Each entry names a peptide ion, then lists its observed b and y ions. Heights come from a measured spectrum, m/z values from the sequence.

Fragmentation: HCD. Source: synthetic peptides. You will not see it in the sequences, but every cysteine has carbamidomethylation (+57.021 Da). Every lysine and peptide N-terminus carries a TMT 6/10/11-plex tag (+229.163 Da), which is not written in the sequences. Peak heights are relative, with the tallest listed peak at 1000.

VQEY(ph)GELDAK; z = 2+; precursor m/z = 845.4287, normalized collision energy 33
mz: 329.239, int: 440 [b1]
mz: 376.276, int: 180 [y1]
mz: 447.313, int: 1000 [y2]
mz: 457.297, int: 220 [b2]
mz: 562.340, int: 110 [y3]
mz: 586.340, int: 140 [b3]
mz: 675.424, int: 100 [y4]
mz: 681.313, int: 10 [y9++]
mz: 804.466, int: 20 [y5]
mz: 829.369, int: 60 [b4]
mz: 861.488, int: 90 [y6]
mz: 886.391, int: 20 [b5]
mz: 1015.434, int: 60 [b6]
mz: 1104.518, int: 50 [y7]
mz: 1128.518, int: 40 [b7]
mz: 1233.560, int: 20 [y8]
mz: 1243.545, int: 260 [b8]
mz: 1314.582, int: 20 [b9]

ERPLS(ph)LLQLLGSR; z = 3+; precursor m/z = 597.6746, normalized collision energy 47
mz: 175.119, int: 860 [y1]
mz: 216.632, int: 10 [y4++]
mz: 258.161, int: 350 [b2++]
mz: 262.151, int: 130 [y2]
mz: 306.687, int: 170 [b3++]
mz: 319.172, int: 530 [y3]
mz: 359.213, int: 290 [b1]
mz: 363.229, int: 250 [b4++]
mz: 432.257, int: 1000 [y4]
mz: 450.287, int: 20 [y8++]
mz: 515.314, int: 160 [b2]
mz: 545.341, int: 690 [y5]
mz: 612.367, int: 60 [b3]
mz: 623.842, int: 20 [b8++]
mz: 673.399, int: 540 [y6]
mz: 725.451, int: 50 [b4]
mz: 786.483, int: 360 [y7]
mz: 899.567, int: 160 [y8]

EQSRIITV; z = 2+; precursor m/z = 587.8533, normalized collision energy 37
mz: 118.086, int: 90 [y1]
mz: 219.134, int: 540 [y2]
mz: 332.218, int: 30 [y3]
mz: 359.213, int: 360 [b1]
mz: 365.706, int: 1000 [b4++]
mz: 408.751, int: 90 [y7++]
mz: 422.248, int: 320 [b5++]
mz: 478.790, int: 480 [b6++]
mz: 487.271, int: 320 [b2]
mz: 529.314, int: 390 [b7++]
mz: 574.303, int: 110 [b3]
mz: 601.403, int: 50 [y5]
mz: 730.405, int: 40 [b4]
mz: 816.494, int: 370 [y7]
mz: 843.489, int: 50 [b5]
mz: 956.573, int: 50 [b6]

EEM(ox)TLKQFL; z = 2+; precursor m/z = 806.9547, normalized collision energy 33
mz: 359.213, int: 540 [b1]
mz: 488.255, int: 590 [b2]
mz: 603.844, int: 570 [b6++]
mz: 635.291, int: 150 [b3]
mz: 667.873, int: 990 [b7++]
mz: 736.339, int: 160 [b4]
mz: 741.407, int: 1000 [b8++]
mz: 764.487, int: 470 [y4]
mz: 849.423, int: 190 [b5]
mz: 877.571, int: 490 [y5]
mz: 978.619, int: 260 [y6]
mz: 1125.654, int: 70 [y7]
mz: 1254.697, int: 90 [y8]

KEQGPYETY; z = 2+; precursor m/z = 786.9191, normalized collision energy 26
mz: 182.081, int: 30 [y1]
mz: 283.129, int: 50 [y2]
mz: 451.279, int: 60 [b4++]
mz: 499.805, int: 40 [b5++]
mz: 581.337, int: 230 [b6++]
mz: 587.428, int: 40 [b1]
mz: 645.858, int: 1000 [b7++]
mz: 672.288, int: 40 [y5]
mz: 696.382, int: 780 [b8++]
mz: 716.471, int: 80 [b2]
mz: 729.309, int: 40 [y6]
mz: 844.529, int: 100 [b3]
mz: 857.368, int: 20 [y7]
mz: 901.551, int: 80 [b4]
mz: 1161.667, int: 40 [b6]
mz: 1290.709, int: 50 [b7]

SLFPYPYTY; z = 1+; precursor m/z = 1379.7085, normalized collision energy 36
mz: 182.081, int: 20 [y1]
mz: 283.129, int: 70 [y2]
mz: 317.202, int: 580 [b1]
mz: 430.286, int: 930 [b2]
mz: 446.192, int: 20 [y3]
mz: 543.245, int: 100 [y4]
mz: 577.355, int: 1000 [b3]
mz: 674.407, int: 100 [b4]
mz: 706.308, int: 20 [y5]
mz: 837.471, int: 130 [b5]

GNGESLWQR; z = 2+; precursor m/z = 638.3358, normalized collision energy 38
mz: 175.119, int: 1000 [y1]
mz: 287.192, int: 130 [b1]
mz: 303.178, int: 130 [y2]
mz: 401.235, int: 90 [b2]
mz: 458.256, int: 70 [b3]
mz: 489.257, int: 120 [y3]
mz: 587.299, int: 410 [b4]
mz: 602.341, int: 60 [y4]
mz: 674.331, int: 710 [b5]
mz: 689.373, int: 340 [y5]
mz: 787.415, int: 920 [b6]
mz: 875.437, int: 140 [y7]
mz: 973.494, int: 260 [b7]
mz: 989.480, int: 110 [y8]
mz: 1101.553, int: 200 [b8]

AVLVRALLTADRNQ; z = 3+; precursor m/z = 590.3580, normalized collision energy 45
mz: 147.076, int: 140 [y1]
mz: 261.119, int: 80 [y2]
mz: 301.207, int: 350 [b1]
mz: 384.768, int: 310 [b5++]
mz: 400.276, int: 670 [b2]
mz: 417.220, int: 430 [y3]
mz: 420.287, int: 60 [b6++]
mz: 476.829, int: 170 [b7++]
mz: 513.360, int: 1000 [b3]
mz: 532.247, int: 70 [y4]
mz: 533.371, int: 140 [b8++]
mz: 583.895, int: 150 [b9++]
mz: 603.284, int: 160 [y5]
mz: 612.428, int: 310 [b4]
mz: 619.413, int: 90 [b10++]
mz: 676.927, int: 440 [b11++]
mz: 704.332, int: 350 [y6]
mz: 734.933, int: 80 [y13++]
mz: 768.529, int: 30 [b5]
mz: 817.416, int: 230 [y7]
mz: 930.500, int: 100 [y8]
mz: 1001.537, int: 130 [y9]